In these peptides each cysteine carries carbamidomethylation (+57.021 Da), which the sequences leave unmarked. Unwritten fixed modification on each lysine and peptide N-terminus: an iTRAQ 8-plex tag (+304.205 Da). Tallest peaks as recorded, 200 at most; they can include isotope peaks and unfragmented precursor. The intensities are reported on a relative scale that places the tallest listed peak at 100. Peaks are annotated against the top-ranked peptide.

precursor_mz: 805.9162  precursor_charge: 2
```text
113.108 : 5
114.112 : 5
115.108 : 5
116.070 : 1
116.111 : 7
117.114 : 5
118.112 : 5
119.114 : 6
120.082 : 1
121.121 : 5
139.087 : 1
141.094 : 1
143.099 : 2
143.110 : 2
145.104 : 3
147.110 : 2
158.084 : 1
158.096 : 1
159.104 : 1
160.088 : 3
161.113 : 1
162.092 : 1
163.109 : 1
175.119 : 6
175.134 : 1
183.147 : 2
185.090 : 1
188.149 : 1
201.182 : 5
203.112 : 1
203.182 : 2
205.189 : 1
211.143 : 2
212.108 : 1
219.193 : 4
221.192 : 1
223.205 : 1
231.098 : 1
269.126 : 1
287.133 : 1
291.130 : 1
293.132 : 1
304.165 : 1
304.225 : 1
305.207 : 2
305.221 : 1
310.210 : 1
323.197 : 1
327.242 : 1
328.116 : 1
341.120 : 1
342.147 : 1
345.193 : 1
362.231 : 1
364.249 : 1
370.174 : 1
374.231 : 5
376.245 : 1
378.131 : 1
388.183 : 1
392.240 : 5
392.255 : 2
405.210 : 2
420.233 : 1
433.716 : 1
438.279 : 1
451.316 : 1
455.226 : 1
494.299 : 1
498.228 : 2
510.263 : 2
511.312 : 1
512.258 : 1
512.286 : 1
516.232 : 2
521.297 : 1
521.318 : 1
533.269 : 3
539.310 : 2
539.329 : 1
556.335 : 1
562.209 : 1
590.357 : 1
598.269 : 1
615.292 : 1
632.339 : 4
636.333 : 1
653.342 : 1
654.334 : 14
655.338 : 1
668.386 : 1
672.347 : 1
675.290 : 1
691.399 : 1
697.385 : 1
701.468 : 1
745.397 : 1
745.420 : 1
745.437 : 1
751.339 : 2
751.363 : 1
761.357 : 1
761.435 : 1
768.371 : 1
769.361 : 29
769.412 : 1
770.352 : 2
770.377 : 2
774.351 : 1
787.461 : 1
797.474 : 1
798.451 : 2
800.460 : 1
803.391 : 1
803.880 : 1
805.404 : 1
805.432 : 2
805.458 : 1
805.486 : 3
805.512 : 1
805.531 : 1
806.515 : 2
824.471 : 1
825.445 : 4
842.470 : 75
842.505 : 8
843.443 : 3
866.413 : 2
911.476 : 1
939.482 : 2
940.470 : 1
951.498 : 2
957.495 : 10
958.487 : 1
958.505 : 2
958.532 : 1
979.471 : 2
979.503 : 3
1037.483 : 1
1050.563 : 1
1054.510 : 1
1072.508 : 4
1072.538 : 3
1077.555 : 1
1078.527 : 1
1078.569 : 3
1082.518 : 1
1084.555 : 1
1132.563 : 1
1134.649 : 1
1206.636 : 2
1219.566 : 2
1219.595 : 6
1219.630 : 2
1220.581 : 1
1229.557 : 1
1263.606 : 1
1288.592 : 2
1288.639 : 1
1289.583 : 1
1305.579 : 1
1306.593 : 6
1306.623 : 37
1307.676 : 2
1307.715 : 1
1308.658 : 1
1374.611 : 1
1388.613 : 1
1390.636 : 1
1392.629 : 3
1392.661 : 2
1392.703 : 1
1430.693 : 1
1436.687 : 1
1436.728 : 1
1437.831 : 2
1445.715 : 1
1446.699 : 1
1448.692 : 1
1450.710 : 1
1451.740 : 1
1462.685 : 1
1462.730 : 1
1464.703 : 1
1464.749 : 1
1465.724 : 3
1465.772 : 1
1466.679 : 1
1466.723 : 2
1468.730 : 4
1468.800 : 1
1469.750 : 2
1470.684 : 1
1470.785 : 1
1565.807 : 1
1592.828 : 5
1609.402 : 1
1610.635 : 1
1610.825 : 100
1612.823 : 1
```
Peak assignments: 175.12 = y1, 304.17 = y2, 405.21 = y3, 533.27 = y4, 632.34 = y5, 745.42 = y6, 842.47 = y7, 957.50 = y8, 1072.54 = y9, 1219.60 = y10, 392.24 = b1, 539.31 = b2, 654.33 = b3, 769.36 = b4, 866.41 = b5, 979.50 = b6, 1078.57 = b7, 1206.64 = b8, 1307.68 = b9, 1436.73 = b10, 287.13 = y2-NH3, 388.18 = y3-NH3, 516.23 = y4-NH3, 824.47 = y7-H2O, 825.45 = y7-NH3, 939.48 = y8-H2O, 940.47 = y8-NH3, 1054.51 = y9-H2O, 521.30 = b2-H2O, 636.33 = b3-H2O, 751.36 = b4-H2O, 364.25 = a1, 511.31 = a2, 1610.83 = prec, 183.15 = internal PI-CO, 211.14 = internal PI, 231.10 = internal TE, 310.21 = internal PIV, 328.12 = internal DDP, 378.13 = internal FDD, 113.11 = reporter ion, 114.11 = reporter ion, 115.11 = reporter ion, 116.11 = reporter ion, 117.11 = reporter ion, 118.11 = reporter ion, 119.11 = reporter ion, 121.12 = reporter ion, 655.34 = b3 13C, 958.51 = y8 13C
Potential peptides:
- SFDDPIVQTER (99%)
PTMs: only the fixed ones
Formula: C63[13C]7H111N18[15N]O24
Error: -4.7 ppm
Cleavages seen: 10 of 10
Protein: Heat shock 70 kDa protein 4L (Hspa4l, P48722)
Position in protein: 74-84
Precursor neutral mass: 1609.818 Da

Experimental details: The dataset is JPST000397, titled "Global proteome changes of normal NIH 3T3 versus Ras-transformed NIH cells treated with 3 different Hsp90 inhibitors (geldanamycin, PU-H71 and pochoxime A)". Sample source (organism): Mus musculus. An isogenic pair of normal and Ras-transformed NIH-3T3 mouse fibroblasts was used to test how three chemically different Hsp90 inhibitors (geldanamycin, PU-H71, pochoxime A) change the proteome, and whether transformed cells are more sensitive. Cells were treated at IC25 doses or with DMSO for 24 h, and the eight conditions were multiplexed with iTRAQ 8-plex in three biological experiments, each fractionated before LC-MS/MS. Experimental condition: material: cultured fibroblast cells; time: 24 h treatment; medium: DMEM with 10% fetal bovine serum; mixed in run: normal NIH-3T3 and Ras-transformed NIH-3T3 cells treated with vehicle (DMSO), geldanamycin, PU-H71 or pochoxime A. The peptides result from digestion with trypsin. Instrument for these spectra: TripleTOF 5600.